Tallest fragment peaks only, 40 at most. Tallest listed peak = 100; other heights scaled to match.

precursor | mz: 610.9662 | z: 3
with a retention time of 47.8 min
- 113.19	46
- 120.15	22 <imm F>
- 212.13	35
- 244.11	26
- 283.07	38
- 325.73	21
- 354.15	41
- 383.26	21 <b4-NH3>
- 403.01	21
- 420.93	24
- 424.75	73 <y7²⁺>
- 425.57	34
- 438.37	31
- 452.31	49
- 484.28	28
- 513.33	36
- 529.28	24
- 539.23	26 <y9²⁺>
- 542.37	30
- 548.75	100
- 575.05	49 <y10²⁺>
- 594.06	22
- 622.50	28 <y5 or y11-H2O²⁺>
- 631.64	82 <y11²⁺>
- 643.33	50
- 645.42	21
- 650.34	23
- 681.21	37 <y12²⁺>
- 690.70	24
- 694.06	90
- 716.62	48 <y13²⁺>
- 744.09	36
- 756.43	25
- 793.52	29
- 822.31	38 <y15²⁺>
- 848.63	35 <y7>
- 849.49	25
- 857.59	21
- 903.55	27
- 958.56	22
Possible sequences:
1) GMPNAVIANDPEGKFDR (confident)
Calculated monoisotopic mass: 1829.8730 Da | Intensity explained: 31% | Bond coverage: 7 of 16 | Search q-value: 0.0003 | Organism: Methylorubrum extorquens | Neutral mass: 1829.877 Da | Stretches of unproven order: G1-M2, P3-N4, N9-D10, P11-R17

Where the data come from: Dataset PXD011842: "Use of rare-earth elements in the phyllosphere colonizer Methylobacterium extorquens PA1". Species of origin: Methylorubrum extorquens PA1. Conditions of this sample: strain: PA1; material: bacterial cells. Digestion of the proteins employed trypsin. Instrument = Orbitrap Fusion; fragmentation = HCD. MS2 resolution: low (0.5 m/z tolerance).